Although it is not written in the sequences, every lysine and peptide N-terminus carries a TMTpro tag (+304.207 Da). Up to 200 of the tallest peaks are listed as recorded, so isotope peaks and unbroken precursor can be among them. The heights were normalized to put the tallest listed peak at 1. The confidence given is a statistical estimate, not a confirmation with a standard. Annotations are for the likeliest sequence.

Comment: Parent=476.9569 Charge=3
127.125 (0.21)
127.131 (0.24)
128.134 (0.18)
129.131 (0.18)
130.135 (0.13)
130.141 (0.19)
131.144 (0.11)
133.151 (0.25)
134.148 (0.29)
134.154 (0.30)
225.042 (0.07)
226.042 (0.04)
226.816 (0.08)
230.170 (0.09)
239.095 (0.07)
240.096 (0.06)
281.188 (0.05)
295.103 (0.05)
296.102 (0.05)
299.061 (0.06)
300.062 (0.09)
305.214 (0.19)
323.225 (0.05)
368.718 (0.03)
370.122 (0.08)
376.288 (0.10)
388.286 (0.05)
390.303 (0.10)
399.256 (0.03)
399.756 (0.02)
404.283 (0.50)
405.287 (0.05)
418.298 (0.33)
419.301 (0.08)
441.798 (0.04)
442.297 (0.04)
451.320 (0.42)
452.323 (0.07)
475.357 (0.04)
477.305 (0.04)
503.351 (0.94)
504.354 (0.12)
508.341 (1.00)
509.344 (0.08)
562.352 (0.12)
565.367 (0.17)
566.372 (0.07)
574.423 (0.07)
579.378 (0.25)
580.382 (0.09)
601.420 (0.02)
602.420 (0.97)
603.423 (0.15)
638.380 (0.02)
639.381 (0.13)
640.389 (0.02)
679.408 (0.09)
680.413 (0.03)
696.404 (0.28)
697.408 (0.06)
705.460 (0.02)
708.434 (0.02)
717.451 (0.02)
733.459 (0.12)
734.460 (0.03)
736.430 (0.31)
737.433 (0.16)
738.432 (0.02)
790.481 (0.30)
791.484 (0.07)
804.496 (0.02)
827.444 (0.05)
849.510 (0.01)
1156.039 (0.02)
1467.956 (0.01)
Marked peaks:
m/z 451.32: y1
m/z 508.34: y2
m/z 639.38: y3
m/z 696.40: y4
m/z 827.44: y5
m/z 404.28: b1
m/z 503.35: b2
m/z 602.42: b3
m/z 733.46: b4
m/z 790.48: b5
m/z 376.29: a1
m/z 475.36: a2
m/z 574.42: a3
m/z 705.46: a4
m/z 305.21: intact tag
m/z 127.13: reporter
m/z 127.13: reporter
m/z 128.13: reporter
m/z 129.13: reporter
m/z 130.14: reporter
m/z 130.14: reporter
m/z 131.14: reporter
m/z 133.15: reporter
m/z 134.15: reporter
m/z 134.15: reporter
m/z 405.29: b1 13C
m/z 452.32: y1 13C
m/z 504.35: b2 13C
m/z 509.34: y2 13C
m/z 603.42: b3 13C
m/z 640.39: y3 13C
m/z 697.41: y4 13C
m/z 734.46: b4 13C
m/z 791.48: b5 13C
Interpretation: VVVMGMGK
Est. probability: 99%
Molecular formula: C51[13C]14H115N11[15N]4O15S2
Monoisotopic mass: 1427.8490 Da
Error: -0.1 ppm
Explained intensity: 72%
Bond coverage: 7 of 7
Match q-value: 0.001
Observed mass: 1427.849 Da

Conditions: Peptides were generated by digestion with trypsin. Instrument for these spectra: Orbitrap Fusion Lumos.